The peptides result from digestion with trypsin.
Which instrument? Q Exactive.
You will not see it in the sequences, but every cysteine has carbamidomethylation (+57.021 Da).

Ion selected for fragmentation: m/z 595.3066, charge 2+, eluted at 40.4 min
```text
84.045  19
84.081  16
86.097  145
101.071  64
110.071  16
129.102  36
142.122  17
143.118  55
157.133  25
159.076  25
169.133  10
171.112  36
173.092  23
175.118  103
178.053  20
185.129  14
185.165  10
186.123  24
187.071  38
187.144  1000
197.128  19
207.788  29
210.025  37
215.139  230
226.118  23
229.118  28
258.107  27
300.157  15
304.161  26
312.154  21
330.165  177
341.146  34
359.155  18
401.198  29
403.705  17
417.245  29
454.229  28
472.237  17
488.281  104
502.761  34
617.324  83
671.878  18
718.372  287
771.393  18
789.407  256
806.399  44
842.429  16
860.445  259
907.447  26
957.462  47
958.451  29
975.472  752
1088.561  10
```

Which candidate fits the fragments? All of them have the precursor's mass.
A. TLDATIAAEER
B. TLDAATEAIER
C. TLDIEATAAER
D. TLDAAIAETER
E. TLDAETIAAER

TLDAATEAIER, option B.

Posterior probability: 0.99
What each peak is: 84.045 -> imm(E-H2O); 86.097 -> imm(L/I); 157.133 -> internal AI-CO; 159.076 -> internal DA-CO; 173.092 -> internal AT; 175.118 -> y1; 185.129 -> internal AI; 187.071 -> internal DA; 187.144 -> a2; 197.128 -> b2-H2O; 215.139 -> b2; 229.118 -> internal LD; 258.107 -> internal DAA; 300.157 -> y5-H2O 2+; 304.161 -> y2; 312.154 -> b3-H2O; 330.165 -> b3; 359.155 -> internal DAAT; 401.198 -> b4; 417.245 -> y3; 454.229 -> b5-H2O; 472.237 -> b5; 488.281 -> y4; 617.324 -> y5; 718.372 -> y6; 771.393 -> y7-H2O; 789.407 -> y7; 842.429 -> y8-H2O; 860.445 -> y8; 957.462 -> y9-H2O; 958.451 -> y9-NH3; 975.472 -> y9; 1088.561 -> y10